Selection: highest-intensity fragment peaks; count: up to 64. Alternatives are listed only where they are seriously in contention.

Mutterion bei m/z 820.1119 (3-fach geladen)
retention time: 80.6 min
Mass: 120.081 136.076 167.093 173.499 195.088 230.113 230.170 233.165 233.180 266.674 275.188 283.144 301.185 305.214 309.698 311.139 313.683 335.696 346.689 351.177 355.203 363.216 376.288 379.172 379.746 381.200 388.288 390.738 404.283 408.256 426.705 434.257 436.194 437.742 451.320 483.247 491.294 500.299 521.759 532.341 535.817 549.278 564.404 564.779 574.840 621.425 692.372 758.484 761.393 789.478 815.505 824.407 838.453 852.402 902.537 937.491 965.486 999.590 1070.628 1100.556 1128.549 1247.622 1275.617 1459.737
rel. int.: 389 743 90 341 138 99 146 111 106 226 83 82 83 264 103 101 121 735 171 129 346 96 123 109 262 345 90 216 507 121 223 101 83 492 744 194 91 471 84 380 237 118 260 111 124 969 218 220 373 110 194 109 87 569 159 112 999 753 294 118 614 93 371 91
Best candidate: (tmtpro)-VQC(cam)C(cam)LYFIAPSGHGLK(tmtpro), probability 99%
Modifications: a TMTpro tag on the N-terminus, carbamidomethylation on C3, carbamidomethylation on C4 and a TMTpro tag on K16
Elemental formula: C99[13C]14H178N24[15N]4O28S2
Share of listed intensity explained: 67%
Order not shown by the fragments: none
Peak assignments: 451.320 = y1 | 564.404 = y2 | 621.425 = y3 | 758.484 = y4 | 379.746 = y4++ | 815.505 = y5 | 408.256 = y5++ | 902.537 = y6 | 999.590 = y7 | 500.299 = y7++ | 1070.628 = y8 | 535.817 = y8++ | 404.283 = b1 | 532.341 = b2 | 692.372 = b3 | 852.402 = b4 | 965.486 = b5 | 1128.549 = b6 | 1275.617 = b7 | 1459.737 = b9 | 491.294 = y7-H2O++ | 376.288 = a1 | 824.407 = a4 | 937.491 = a5 | 1100.556 = a6 | 1247.622 = a7 | 167.093 = int GH-CO | 195.088 = int GH | 283.144 = int YF-CO | 311.139 = int YF | 379.172 = int PSGH | 436.194 = int PSGHG | 549.278 = int PSGHGL | 120.081 = F immonium | 136.076 = Y immonium | 305.214 = tag ion

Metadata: Origin (species): Rattus norvegicus. Enzymatic digestion was performed using trypsin. Note that the data were acquired on Orbitrap Fusion with HCD fragmentation.